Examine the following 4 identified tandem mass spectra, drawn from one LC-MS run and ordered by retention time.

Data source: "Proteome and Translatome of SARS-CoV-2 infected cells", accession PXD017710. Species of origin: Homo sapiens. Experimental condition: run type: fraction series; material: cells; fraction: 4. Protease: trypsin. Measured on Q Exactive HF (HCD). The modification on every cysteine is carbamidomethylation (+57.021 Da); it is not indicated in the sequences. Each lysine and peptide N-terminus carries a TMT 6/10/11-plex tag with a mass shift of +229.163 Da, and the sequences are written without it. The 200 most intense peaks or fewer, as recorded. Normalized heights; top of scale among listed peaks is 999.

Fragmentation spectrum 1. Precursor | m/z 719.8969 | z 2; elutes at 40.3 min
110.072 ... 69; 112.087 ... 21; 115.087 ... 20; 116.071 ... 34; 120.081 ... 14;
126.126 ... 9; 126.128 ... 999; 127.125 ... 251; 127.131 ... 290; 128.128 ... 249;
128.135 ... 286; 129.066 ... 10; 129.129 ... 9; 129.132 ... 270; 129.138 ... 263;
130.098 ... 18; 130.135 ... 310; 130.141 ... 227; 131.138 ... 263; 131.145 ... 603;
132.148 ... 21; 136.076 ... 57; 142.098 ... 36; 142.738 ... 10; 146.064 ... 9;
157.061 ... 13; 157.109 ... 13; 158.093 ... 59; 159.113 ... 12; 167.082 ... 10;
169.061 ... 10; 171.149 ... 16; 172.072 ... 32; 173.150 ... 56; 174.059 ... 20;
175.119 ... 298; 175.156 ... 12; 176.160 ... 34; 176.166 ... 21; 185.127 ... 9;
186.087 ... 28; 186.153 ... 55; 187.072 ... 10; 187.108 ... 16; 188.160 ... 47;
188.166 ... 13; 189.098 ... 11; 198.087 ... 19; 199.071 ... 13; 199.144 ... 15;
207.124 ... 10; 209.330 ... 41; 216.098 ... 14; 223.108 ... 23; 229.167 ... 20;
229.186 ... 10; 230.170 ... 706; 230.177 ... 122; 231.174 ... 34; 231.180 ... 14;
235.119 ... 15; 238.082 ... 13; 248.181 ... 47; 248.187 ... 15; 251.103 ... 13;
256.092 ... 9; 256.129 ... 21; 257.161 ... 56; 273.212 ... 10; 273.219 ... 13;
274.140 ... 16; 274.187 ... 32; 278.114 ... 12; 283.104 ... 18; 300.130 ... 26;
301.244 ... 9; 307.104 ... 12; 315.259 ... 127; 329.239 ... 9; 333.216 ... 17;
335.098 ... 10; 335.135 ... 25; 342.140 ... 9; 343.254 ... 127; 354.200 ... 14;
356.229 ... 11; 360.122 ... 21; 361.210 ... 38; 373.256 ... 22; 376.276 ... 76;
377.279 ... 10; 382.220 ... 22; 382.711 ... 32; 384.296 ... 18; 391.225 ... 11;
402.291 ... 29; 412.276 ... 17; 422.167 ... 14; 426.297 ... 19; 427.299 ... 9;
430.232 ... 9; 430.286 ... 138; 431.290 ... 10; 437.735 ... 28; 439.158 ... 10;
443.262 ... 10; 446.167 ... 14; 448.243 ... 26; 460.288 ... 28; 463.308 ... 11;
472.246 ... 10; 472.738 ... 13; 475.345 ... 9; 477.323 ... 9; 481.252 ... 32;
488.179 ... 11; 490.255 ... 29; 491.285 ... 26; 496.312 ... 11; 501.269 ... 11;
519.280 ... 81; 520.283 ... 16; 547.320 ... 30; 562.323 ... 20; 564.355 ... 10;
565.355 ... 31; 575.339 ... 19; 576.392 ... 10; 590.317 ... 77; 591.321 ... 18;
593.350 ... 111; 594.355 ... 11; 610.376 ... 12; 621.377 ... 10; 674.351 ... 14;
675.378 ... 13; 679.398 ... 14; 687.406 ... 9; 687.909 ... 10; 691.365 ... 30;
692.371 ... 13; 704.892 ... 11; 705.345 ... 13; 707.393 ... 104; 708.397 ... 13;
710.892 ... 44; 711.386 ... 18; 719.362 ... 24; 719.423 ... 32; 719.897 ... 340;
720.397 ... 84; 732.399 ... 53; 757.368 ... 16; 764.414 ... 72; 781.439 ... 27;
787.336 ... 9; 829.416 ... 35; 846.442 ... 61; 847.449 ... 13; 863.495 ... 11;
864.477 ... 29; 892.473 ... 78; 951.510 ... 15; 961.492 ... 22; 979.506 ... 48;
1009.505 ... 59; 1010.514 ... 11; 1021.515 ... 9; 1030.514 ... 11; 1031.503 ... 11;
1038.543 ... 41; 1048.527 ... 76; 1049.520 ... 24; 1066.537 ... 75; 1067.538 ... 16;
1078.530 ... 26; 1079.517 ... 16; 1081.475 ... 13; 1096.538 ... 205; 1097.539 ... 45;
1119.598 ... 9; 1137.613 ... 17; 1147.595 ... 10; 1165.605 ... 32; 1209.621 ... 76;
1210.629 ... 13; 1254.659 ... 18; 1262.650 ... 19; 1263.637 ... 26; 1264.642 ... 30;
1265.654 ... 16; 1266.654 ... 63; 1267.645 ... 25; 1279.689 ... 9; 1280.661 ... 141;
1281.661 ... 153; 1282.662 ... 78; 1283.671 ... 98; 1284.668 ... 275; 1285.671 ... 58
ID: LSYNGQSSVVR 0.99
PTMs: only the fixed ones
Calculated mass: 1437.7779 Da
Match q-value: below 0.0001
From protein: Pseudouridylate synthase RPUSD2 (RPUSD2, Q8IZ73)
Location: 351-361
Fragment assignments:
mz,ion
175.119,y(1)
274.187,y(2)
373.256,y(3)
460.288,y(4)
547.320,y(5)
675.378,y(6)
732.399,y(7)
846.442,y(8)
1009.505,y(9)
1096.538,y(10)
343.254,b(1)
430.286,b(2)
593.350,b(3)
707.393,b(4)
764.414,b(5)
892.473,b(6)
979.506,b(7)
1066.537,b(8)
1165.605,b(9)
157.109,y(1)-H2O
158.093,y(1)-NH3
257.161,y(2)-NH3
356.229,y(3)-NH3
443.262,y(4)-NH3
829.416,y(8)-NH3
1078.530,y(10)-H2O
1079.517,y(10)-NH3
412.276,b(2)-H2O
575.339,b(3)-H2O
961.492,b(7)-H2O
1048.527,b(8)-H2O
1147.595,b(9)-H2O
315.259,a(1)
402.291,a(2)
565.355,a(3)
679.398,a(4)
864.477,a(6)
951.510,a(7)
1038.543,a(8)
1137.613,a(9)
710.892,precursor-H2O++
719.897,precursor++
256.129,int SSV-H2O
274.140,int SSV
300.130,int NGQ
335.135,int YNG
422.167,int SYNG
112.087,immonium R-NH3
136.076,immonium Y
230.170,tag ion
126.126,reporter ion
126.128,reporter ion
127.125,reporter ion
127.131,reporter ion
128.128,reporter ion
128.135,reporter ion
129.129,reporter ion
129.132,reporter ion
129.138,reporter ion
130.135,reporter ion
130.141,reporter ion
131.138,reporter ion
131.145,reporter ion
132.148,reporter ion M+1
231.174,tag ion M+1
431.290,b(2) M+1
594.355,b(3) M+1
708.397,b(4) M+1
720.397,precursor++ M+1
847.449,y(8) M+1
1010.514,y(9) M+1
1067.538,b(8) M+1
1097.539,y(10) M+1

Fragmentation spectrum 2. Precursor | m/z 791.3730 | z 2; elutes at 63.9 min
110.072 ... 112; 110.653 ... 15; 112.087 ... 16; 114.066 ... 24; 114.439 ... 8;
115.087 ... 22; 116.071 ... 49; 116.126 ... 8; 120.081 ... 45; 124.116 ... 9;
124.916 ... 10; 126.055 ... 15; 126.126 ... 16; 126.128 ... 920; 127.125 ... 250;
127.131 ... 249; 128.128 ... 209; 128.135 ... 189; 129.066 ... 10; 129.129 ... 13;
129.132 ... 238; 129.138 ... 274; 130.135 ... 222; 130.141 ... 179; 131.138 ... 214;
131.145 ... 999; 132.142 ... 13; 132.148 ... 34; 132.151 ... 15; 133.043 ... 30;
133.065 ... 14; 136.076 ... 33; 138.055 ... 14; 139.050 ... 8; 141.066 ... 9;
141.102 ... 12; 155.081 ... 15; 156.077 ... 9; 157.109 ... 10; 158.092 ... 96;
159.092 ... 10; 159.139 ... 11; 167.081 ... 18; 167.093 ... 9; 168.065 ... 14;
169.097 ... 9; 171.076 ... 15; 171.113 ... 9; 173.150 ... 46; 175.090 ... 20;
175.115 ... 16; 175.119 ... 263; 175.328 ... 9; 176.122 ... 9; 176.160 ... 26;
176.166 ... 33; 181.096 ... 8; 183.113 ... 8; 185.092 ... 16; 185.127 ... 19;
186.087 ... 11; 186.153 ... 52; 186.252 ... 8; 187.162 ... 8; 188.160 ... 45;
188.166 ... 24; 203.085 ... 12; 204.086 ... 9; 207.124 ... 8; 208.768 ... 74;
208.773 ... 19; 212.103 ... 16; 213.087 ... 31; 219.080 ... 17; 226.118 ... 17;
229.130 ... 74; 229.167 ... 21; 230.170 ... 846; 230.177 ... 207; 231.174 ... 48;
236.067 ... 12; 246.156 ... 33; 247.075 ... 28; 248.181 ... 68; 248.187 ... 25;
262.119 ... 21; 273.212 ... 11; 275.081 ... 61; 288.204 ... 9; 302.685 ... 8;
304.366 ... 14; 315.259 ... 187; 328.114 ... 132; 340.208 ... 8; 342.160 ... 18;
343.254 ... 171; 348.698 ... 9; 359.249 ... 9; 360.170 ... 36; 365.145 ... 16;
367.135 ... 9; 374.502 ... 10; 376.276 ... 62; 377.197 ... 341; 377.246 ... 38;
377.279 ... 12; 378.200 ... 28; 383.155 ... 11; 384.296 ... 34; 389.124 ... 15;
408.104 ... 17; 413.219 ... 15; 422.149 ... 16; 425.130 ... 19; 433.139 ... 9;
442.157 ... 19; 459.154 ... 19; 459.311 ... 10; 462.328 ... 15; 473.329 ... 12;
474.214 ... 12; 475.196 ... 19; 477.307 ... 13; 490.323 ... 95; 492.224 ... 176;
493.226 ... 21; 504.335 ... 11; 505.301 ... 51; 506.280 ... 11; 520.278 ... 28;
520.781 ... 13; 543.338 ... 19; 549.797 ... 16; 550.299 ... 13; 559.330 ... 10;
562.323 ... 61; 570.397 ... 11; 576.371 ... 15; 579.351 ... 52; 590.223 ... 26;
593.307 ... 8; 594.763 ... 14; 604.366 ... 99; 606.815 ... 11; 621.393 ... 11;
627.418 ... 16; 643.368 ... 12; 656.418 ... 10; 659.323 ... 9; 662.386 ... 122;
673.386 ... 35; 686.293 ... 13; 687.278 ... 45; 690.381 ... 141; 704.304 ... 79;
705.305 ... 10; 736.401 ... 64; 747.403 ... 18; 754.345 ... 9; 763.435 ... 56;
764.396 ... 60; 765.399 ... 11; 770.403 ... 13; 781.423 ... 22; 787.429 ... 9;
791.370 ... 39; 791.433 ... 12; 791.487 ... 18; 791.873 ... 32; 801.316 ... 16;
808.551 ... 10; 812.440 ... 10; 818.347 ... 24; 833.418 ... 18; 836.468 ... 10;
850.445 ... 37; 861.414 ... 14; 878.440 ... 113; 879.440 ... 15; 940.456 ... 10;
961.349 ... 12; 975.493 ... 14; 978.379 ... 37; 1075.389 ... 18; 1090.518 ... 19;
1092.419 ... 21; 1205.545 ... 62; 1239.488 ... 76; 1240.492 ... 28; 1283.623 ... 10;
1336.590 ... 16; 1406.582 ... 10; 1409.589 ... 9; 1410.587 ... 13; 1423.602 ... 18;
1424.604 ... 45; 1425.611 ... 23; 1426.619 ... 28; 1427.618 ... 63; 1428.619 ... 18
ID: IFNCNPDDMAR 0.99
PTMs: only the fixed ones
Calculated mass: 1580.7278 Da
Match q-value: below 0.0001
From protein: DNA ligase 3 (LIG3, P49916)
Location: 333-343
Fragment assignments:
mz,ion
175.119,y(1)
246.156,y(2)
377.197,y(3)
492.224,y(4)
704.304,y(6)
818.347,y(7)
978.379,y(8)
1092.419,y(9)
1239.488,y(10)
343.254,b(1)
490.323,b(2)
604.366,b(3)
764.396,b(4)
878.440,b(5)
975.493,b(6)
1090.518,b(7)
1205.545,b(8)
1336.590,b(9)
157.109,y(1)-H2O
158.092,y(1)-NH3
229.130,y(2)-NH3
360.170,y(3)-NH3
474.214,y(4)-H2O
475.196,y(4)-NH3
590.223,y(5)-NH3
686.293,y(6)-H2O
687.278,y(6)-NH3
801.316,y(7)-NH3
961.349,y(8)-NH3
1075.389,y(9)-NH3
861.414,b(5)-NH3
315.259,a(1)
462.328,a(2)
576.371,a(3)
736.401,a(4)
850.445,a(5)
791.370,precursor++
328.114,int PDD
389.124,int NCN
422.149,int FNC
433.139,int DDMA
442.157,int NPDD
459.154,int PDDM
112.087,immonium R-NH3
120.081,immonium F
133.043,immonium C(cam)
230.170,tag ion
126.126,reporter ion
126.128,reporter ion
127.125,reporter ion
127.131,reporter ion
128.128,reporter ion
128.135,reporter ion
129.129,reporter ion
129.132,reporter ion
129.138,reporter ion
130.135,reporter ion
130.141,reporter ion
131.138,reporter ion
131.145,reporter ion
132.142,reporter ion M+1
132.148,reporter ion M+1
176.122,y(1) M+1
231.174,tag ion M+1
378.200,y(3) M+1
493.226,y(4) M+1
705.305,y(6) M+1
765.399,b(4) M+1
791.873,precursor++ M+1
879.440,b(5) M+1
1240.492,y(10) M+1

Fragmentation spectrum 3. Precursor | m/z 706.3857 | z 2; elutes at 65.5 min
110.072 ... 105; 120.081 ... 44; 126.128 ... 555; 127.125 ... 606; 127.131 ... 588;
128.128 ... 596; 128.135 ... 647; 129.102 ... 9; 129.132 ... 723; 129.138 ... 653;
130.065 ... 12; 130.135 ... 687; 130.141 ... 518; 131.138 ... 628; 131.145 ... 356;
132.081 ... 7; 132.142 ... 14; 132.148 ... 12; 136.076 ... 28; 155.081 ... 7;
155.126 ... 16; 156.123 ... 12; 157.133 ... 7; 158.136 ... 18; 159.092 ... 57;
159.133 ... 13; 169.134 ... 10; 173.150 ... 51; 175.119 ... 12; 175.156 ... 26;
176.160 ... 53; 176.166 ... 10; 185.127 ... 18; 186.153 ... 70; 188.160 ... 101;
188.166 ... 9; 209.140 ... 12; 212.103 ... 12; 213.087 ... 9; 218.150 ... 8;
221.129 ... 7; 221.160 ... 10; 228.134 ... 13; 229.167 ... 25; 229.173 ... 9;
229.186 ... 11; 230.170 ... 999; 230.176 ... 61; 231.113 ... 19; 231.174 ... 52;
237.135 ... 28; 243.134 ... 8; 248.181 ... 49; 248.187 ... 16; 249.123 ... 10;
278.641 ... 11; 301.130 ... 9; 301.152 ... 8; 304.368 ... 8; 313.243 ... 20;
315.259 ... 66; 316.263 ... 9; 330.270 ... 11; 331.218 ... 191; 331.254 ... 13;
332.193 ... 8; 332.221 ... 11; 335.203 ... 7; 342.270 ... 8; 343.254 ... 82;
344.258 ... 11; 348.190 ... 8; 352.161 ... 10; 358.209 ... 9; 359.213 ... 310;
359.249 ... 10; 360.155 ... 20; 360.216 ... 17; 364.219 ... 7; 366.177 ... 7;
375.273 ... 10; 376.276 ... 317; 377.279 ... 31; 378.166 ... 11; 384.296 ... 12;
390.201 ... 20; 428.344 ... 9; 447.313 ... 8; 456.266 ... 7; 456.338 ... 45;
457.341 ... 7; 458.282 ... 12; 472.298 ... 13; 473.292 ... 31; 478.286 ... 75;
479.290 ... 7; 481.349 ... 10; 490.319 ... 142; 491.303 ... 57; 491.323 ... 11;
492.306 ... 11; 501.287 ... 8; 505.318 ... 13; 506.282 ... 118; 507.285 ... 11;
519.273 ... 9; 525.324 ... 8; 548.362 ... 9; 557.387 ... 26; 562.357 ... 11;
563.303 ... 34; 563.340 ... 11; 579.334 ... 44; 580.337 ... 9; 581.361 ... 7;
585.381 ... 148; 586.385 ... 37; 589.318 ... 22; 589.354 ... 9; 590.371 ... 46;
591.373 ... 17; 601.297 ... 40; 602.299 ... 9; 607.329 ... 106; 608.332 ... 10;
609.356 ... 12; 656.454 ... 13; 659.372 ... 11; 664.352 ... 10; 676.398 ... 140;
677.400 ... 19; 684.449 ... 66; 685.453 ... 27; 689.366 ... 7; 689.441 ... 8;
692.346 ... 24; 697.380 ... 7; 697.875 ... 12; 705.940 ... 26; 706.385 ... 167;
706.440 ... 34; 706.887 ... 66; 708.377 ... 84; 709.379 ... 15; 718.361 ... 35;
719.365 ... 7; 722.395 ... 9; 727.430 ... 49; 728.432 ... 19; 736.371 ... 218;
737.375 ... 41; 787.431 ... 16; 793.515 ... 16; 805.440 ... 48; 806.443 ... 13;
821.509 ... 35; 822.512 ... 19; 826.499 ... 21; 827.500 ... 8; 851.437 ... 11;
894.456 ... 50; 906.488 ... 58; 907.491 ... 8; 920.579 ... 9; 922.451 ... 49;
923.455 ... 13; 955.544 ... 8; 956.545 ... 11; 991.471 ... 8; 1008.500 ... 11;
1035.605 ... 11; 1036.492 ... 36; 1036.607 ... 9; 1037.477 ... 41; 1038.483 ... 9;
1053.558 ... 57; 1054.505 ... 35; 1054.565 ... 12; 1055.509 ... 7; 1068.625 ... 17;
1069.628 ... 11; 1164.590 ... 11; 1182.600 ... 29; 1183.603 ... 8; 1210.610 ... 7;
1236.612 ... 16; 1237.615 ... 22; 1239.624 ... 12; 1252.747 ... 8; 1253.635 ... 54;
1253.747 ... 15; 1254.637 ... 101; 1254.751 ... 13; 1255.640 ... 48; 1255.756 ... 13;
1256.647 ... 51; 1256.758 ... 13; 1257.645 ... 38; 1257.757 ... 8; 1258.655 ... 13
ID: EFTEWNK 0.99
PTMs: only the fixed ones
Calculated mass: 1410.7549 Da
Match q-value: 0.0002
From protein: Phospholipid-transporting ATPase IC (ATP8B1, O43520)
Location: 665-671
Fragment assignments:
mz,ion
376.276,y(1)
490.319,y(2)
676.398,y(3)
805.440,y(4)
906.488,y(5)
1053.558,y(6)
359.213,b(1)
506.282,b(2)
607.329,b(3)
736.371,b(4)
922.451,b(5)
1036.492,b(6)
359.249,y(1)-NH3
473.292,y(2)-NH3
659.372,y(3)-NH3
787.431,y(4)-H2O
589.318,b(3)-H2O
718.361,b(4)-H2O
331.218,a(1)
478.286,a(2)
579.334,a(3)
708.377,a(4)
894.456,a(5)
1008.500,a(6)
697.380,precursor-H2O++
697.875,precursor-NH3++
706.385,precursor++
360.155,int FTE-H2O
378.166,int FTE
120.081,immonium F
159.092,immonium W
230.170,tag ion
126.128,reporter ion
127.125,reporter ion
127.131,reporter ion
128.128,reporter ion
128.135,reporter ion
129.132,reporter ion
129.138,reporter ion
130.135,reporter ion
130.141,reporter ion
131.138,reporter ion
131.145,reporter ion
132.142,reporter ion M+1
132.148,reporter ion M+1
231.174,tag ion M+1
332.221,a(1) M+1
360.216,b(1) M+1
377.279,y(1) M+1
479.290,a(2) M+1
491.323,y(2) M+1
507.285,b(2) M+1
580.337,a(3) M+1
608.332,b(3) M+1
677.400,y(3) M+1
706.887,precursor++ M+1
709.379,a(4) M+1
719.365,b(4)-H2O M+1
737.375,b(4) M+1
806.443,y(4) M+1
907.491,y(5) M+1
923.455,b(5) M+1
1054.565,y(6) M+1

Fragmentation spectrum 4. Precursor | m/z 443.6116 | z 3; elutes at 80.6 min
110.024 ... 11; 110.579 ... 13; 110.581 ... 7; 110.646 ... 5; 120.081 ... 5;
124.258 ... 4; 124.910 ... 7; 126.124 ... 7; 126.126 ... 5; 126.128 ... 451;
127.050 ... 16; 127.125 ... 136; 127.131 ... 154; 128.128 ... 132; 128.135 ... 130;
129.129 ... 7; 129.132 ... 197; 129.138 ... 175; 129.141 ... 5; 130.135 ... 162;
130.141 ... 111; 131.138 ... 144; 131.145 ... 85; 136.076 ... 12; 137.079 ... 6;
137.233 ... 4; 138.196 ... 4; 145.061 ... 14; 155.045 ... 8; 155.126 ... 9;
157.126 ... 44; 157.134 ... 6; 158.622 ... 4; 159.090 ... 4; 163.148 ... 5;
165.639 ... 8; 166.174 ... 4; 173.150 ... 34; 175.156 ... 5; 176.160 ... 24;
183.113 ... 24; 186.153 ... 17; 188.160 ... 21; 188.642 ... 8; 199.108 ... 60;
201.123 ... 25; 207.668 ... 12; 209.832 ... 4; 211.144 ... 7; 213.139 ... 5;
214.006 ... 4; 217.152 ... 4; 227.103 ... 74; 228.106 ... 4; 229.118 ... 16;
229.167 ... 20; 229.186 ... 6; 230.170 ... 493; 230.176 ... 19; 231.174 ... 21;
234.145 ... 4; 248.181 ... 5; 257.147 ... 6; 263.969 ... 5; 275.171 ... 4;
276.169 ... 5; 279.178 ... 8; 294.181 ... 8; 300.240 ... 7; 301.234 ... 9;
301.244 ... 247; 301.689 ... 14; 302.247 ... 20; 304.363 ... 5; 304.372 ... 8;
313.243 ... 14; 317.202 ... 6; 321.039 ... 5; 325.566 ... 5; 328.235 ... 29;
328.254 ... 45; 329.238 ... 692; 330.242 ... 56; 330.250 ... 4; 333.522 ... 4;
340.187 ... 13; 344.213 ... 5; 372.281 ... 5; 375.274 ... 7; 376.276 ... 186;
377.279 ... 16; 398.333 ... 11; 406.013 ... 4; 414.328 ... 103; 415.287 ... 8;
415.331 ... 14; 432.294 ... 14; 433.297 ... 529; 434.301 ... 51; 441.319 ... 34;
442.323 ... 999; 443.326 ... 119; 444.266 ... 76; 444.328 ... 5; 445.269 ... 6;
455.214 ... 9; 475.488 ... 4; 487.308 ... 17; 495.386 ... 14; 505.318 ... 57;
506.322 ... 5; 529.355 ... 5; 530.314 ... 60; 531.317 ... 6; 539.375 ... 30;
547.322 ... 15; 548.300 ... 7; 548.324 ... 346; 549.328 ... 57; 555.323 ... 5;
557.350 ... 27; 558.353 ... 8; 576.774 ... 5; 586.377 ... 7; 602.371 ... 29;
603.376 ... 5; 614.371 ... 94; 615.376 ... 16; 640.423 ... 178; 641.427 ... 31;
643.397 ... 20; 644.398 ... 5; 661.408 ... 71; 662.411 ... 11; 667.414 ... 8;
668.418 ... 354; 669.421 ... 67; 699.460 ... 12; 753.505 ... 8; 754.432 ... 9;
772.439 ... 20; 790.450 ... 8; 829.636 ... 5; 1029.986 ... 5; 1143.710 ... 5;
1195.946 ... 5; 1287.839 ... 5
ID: VDLGLPEK 0.95
PTMs: only the fixed ones
Calculated mass: 1327.8117 Da
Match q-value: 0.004
From protein: Lysine-rich nucleolar protein 1 (KNOP1, Q1ED39)
Location: 8-15
Fragment assignments:
mz,ion
376.276,y(1)
188.642,y(1)++
505.318,y(2)
602.371,y(3)
301.689,y(3)++
329.238,b(1)
557.350,b(3)
614.371,b(4)
487.308,y(2)-H2O
301.244,a(1)
529.355,a(3)
586.377,a(4)
340.187,int LPE
230.170,tag ion
126.124,reporter ion
126.126,reporter ion
126.128,reporter ion
127.125,reporter ion
127.131,reporter ion
128.128,reporter ion
128.135,reporter ion
129.129,reporter ion
129.132,reporter ion
129.138,reporter ion
129.141,reporter ion
130.135,reporter ion
130.141,reporter ion
131.138,reporter ion
131.145,reporter ion
231.174,tag ion M+1
302.247,a(1) M+1
330.242,b(1) M+1
377.279,y(1) M+1
506.322,y(2) M+1
558.353,b(3) M+1
603.376,y(3) M+1
615.376,b(4) M+1